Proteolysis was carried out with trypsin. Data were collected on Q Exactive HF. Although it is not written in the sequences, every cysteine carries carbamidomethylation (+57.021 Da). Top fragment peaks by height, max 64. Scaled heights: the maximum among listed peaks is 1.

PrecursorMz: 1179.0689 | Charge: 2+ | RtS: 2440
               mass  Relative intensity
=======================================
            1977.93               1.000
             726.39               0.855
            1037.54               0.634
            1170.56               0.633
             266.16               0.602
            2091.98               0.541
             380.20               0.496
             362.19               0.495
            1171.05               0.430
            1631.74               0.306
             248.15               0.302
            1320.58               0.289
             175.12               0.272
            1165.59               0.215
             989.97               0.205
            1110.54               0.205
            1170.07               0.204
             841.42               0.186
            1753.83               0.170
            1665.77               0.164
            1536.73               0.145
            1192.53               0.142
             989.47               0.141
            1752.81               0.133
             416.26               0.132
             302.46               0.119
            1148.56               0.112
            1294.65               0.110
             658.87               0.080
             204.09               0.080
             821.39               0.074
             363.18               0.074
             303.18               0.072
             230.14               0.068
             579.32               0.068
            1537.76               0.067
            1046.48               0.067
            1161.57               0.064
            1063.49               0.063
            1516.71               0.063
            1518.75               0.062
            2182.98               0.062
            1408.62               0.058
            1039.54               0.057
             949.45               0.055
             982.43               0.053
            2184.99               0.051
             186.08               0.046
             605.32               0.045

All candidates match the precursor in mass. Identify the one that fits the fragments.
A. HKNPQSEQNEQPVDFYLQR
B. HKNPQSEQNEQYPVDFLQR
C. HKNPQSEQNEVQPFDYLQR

A, HKNPQSEQNEQPVDFYLQR.

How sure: high, 99%
Ion assignments: 175.12 = y1+; 248.15 = b2-H2O+; 266.16 = b2+; 303.18 = y2+; 362.19 = b3-H2O+; 363.18 = b3-NH3+; 380.20 = b3+; 416.26 = y3+; 579.32 = y4+; 605.32 = b5+; 726.39 = y5+; 821.39 = b7+; 841.42 = y6+; 949.45 = b8+; 989.47 = y16++; 989.97 = y16++ isotope; 1037.54 = y8+; 1046.48 = y17++; 1063.49 = b9+; 1110.54 = y18++; 1148.56 = y9-NH3+; 1165.59 = y9+; 1170.07 = parent-H2O++; 1170.56 = parent-NH3++; 1192.53 = b10+; 1294.65 = y10+; 1320.58 = b11+; 1516.71 = b13+; 1518.75 = y12-H2O+; 1536.73 = y12+; 1631.74 = b14+; 1665.77 = y13+; 1752.81 = y14+; 1753.83 = y14+ isotope; 1977.93 = y16+; 2091.98 = y17+; 2182.98 = b18+